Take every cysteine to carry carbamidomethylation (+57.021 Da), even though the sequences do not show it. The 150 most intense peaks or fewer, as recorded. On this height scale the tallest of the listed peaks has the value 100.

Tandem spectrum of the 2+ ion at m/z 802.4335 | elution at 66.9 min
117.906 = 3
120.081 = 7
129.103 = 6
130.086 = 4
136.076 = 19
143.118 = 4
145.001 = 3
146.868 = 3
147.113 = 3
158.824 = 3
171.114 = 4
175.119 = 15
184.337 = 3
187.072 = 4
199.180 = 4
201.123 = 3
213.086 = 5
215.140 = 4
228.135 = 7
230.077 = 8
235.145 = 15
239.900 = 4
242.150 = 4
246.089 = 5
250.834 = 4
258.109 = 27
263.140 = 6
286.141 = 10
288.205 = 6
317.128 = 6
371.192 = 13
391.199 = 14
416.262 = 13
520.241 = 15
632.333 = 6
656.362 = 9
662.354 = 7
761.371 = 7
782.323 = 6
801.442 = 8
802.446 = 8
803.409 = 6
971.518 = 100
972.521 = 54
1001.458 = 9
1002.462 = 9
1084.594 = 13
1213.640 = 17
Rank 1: YVQELPLETDGALR (0.90)
Modified residues: none
Molecular formula: C71H114N18O24
Precursor mass error: +16.9 ppm
Bond coverage: 9 of 13
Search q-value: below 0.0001
Residues whose order the peaks leave open: Y1-V2, P6-L7, T9-D10, G11-A12
Labelled peaks: 175.12 is y1; 288.21 is y2; 416.26 is y4; 632.33 is y6; 761.37 is y7; 971.52 is y9; 1084.59 is y10; 1213.64 is y11; 263.14 is b2; 391.20 is b3; 520.24 is b4; 662.35 is y12-H2O++; 235.15 is a2; 228.14 is VQ internal; 242.15 is GAL internal; 258.11 is QE internal; 371.19 is QEL internal; 136.08 is immonium Y; 972.52 is y9 isotope

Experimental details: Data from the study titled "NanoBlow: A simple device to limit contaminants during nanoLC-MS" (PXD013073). The origin of the sample is Mus musculus. Sample conditions: material: brain tryptic digest; dose: 100 ng peptide injected. Peptides were generated by digestion with trypsin. The mass spectrometer used was Q Exactive, with HCD as the fragmentation method.